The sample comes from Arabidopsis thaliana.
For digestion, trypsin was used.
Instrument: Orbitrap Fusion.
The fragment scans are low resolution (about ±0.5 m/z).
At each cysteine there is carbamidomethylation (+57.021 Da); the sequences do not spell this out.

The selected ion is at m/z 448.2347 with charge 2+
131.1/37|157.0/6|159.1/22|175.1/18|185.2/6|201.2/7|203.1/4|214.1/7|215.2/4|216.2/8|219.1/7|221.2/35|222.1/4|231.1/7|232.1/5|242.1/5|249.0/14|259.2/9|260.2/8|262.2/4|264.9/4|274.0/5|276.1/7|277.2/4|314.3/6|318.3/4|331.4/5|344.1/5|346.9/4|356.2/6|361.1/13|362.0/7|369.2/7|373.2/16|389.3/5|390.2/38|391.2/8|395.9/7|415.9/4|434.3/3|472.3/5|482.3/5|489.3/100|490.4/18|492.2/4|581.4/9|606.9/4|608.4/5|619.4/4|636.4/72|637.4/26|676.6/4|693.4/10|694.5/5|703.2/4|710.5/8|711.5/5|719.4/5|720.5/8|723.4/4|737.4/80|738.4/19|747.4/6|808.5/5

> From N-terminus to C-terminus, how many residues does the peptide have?
Residues: 8.

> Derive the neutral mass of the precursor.
894.455 Da; that is (m/z − 1.00728) times 2.

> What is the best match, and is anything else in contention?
{"SATFVNTR": "99%"}

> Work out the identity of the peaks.
- y1, 175.1
- y2, 276.1
- y3, 390.2
- y4, 489.3
- y5, 636.4
- y6, 737.4
- y7, 808.5
- b2, 159.1
- b3, 260.2
- y2-17, 259.2
- y3-17, 373.2
- y4-17, 472.3
- y5-17, 619.4
- y6-18, 719.4
- y6-17, 720.5
- b3-18, 242.1
- a2, 131.1
- a7, 693.4
- y3 13C, 391.2
- y4 13C, 490.4
- y5 13C, 637.4
- y6 13C, 738.4

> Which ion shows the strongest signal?
The ion y4 accounts for m/z 489.3: the last 4 residues (VNTR), charge 1+.

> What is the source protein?
Peptidyl-tRNA hydrolase, chloroplastic (At1g18440, Q8GW64), residues 274 to 281; it is shared, with other genes numbering 3.

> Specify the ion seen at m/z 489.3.
m/z 489.3 represents y4, namely the last 4 residues (VNTR), charge 1+.